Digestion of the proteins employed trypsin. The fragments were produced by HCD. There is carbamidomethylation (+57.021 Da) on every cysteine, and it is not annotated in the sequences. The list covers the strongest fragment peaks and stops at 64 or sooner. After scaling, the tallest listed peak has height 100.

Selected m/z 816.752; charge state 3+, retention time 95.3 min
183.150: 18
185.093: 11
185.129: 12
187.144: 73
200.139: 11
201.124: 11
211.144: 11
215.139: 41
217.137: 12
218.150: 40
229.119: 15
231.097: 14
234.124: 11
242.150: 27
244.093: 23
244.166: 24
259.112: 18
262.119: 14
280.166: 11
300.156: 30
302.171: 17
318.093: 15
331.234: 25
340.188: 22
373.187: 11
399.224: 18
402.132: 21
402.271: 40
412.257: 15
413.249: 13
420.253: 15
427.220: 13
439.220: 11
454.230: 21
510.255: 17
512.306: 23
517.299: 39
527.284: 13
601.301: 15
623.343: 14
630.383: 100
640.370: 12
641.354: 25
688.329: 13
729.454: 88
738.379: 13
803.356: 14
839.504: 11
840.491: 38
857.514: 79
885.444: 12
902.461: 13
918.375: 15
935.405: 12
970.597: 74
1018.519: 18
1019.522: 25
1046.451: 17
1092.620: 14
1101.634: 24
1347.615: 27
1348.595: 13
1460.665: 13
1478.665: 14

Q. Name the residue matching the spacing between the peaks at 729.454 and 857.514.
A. Observed difference: 128.060. Matching residue: glutamine (Q). Residue mass: 128.059.

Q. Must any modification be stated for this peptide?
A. No, none to report.

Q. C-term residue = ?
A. K = lysine.

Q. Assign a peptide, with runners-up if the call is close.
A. TLSPLENFSDDQMLQVLDALAK (near certain)

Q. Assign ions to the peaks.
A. 183.150 is PL-CO internal, 185.093 is SP internal, 185.129 is AL internal, 187.144 is a2, 200.139 is y2-H2O, 201.124 is y2-NH3, 211.144 is PL internal, 215.139 is b2, 218.150 is y2, 229.119 is LD internal, 234.124 is NF-CO internal, 242.150 is LQ internal, 244.093 is EN internal, 262.119 is NF internal, 300.156 is LDA internal, 302.171 is b3, 318.093 is SDD internal, 331.234 is y3, 340.188 is PLE internal, 399.224 is b4, 402.271 is y4, 420.253 is y8-H2O++, 427.220 is SPLE internal, 454.230 is PLEN internal, 512.306 is b5, 517.299 is y5, 601.301 is PLENF internal, 623.343 is b6-H2O, 630.383 is y6, 641.354 is b6, 688.329 is PLENFS internal, 729.454 is y7, 738.379 is b7-NH3, 839.504 is y8-H2O, 840.491 is y8-NH3, 857.514 is y8, 885.444 is b8-NH3, 902.461 is b8, 970.597 is y9, 1101.634 is y10, 1347.615 is b12, 1478.665 is b13

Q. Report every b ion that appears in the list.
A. b2, b3, b4, b5, b6, b8, b12 and b13.

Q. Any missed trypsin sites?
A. No missed cleavages.